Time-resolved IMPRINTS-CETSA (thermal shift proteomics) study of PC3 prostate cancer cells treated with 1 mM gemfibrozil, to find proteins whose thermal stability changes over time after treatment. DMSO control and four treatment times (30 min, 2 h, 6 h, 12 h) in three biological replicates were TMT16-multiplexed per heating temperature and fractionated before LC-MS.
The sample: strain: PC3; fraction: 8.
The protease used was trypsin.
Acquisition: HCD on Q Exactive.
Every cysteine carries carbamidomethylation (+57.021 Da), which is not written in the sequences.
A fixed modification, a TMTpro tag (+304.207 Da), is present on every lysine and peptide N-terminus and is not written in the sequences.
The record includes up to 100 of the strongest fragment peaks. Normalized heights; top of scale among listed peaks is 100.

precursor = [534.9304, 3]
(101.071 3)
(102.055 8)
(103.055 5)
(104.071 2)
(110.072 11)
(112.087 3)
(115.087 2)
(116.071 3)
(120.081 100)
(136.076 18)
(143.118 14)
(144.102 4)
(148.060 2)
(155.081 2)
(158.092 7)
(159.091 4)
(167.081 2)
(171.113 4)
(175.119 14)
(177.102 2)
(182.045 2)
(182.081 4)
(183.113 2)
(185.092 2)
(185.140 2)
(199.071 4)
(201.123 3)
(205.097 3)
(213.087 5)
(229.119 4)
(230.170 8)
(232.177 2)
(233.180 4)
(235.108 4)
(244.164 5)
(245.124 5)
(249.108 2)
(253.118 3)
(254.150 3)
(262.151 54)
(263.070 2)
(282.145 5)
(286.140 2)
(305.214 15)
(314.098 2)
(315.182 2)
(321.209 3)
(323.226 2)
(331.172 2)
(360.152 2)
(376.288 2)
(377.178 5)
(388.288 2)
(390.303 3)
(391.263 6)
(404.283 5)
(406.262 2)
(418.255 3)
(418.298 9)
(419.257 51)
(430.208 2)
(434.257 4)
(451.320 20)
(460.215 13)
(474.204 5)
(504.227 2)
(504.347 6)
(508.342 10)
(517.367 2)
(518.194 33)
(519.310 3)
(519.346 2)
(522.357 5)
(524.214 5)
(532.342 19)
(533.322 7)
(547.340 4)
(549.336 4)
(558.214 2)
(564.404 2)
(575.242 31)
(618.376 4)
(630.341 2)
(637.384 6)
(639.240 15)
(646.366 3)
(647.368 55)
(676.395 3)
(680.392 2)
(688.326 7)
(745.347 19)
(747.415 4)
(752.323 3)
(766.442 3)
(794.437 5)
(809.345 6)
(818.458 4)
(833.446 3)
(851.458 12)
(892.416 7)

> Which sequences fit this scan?
NLDFGIDM[Oxidation]DSR
How sure: 99%

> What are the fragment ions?
120.081 -> imm F; 647.368 -> b3; 262.151 -> y2; 419.257 -> b1; 575.242 -> y5-CH4SO; 532.342 -> b2; 745.347 -> y7-CH4SO; 639.240 -> y5; 305.214 -> intact tag; 175.119 -> y1; 143.118 -> int(GI-CO); 460.215 -> y4-CH4SO; 851.458 -> b5; 158.092 -> y1-NH3; 892.416 -> y8-CH4SO; 688.326 -> y6-CH4SO; 504.347 -> a2; 809.345 -> y7; 391.263 -> a1; 245.124 -> y2-NH3; 377.178 -> y3; 524.214 -> y4; 794.437 -> b4; 229.119 -> int(LD); 171.113 -> int(GI); 112.087 -> imm R-NH3; 205.097 -> int(FG); 766.442 -> a4; 201.123 -> int(LD-CO); 833.446 -> b5-H2O; 752.323 -> y6; 360.152 -> y3-NH3; 286.140 -> int(GID); 263.070 -> int(DM[Oxidation]); 177.102 -> int(FG-CO); 630.341 -> b3-NH3

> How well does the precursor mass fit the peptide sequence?
Referenced to the computed m/z of 534.9299, the error is +0.8 ppm.

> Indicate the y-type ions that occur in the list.
y1, y2, y3, y4, y5, y6 and y7.

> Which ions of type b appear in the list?
b1, b2, b3, b4 and b5.

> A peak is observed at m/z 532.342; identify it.
m/z 532.342 is assigned as b2, that is, the first 2 residues (NL), charge 1+.